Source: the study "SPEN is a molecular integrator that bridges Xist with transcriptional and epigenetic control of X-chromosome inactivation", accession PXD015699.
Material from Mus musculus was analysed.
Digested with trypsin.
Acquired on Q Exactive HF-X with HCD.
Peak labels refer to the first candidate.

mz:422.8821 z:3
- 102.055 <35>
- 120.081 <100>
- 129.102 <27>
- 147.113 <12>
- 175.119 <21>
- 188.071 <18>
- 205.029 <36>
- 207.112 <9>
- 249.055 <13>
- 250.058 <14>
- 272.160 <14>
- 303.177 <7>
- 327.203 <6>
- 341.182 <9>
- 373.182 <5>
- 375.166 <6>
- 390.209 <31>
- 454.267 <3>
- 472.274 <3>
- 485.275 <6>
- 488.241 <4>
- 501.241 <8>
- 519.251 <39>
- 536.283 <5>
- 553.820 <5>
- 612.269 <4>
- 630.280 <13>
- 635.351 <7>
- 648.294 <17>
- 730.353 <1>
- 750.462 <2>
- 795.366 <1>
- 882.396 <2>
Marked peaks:
- immonium F, 120.081
- y4, 519.251
- immonium E, 102.055
- y3, 390.209
- y1, 175.119
- y5, 648.294
- b3, 272.160
- y5-H2O, 630.280
- y4-H2O, 501.241
- y2, 303.177
- y3-NH3, 373.182
- b5-H2O, 454.267
- b5, 472.274
- y7, 882.396
- y6, 795.366
Possible peptides:
1. TGLLSFEESQR	confident
PTMs: none
Calculated mass: 1265.6252 Da
Mass error: -0.6 ppm
Cleavages seen: 8 of 10
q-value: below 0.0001
Residues the ladder does not order: T1-L3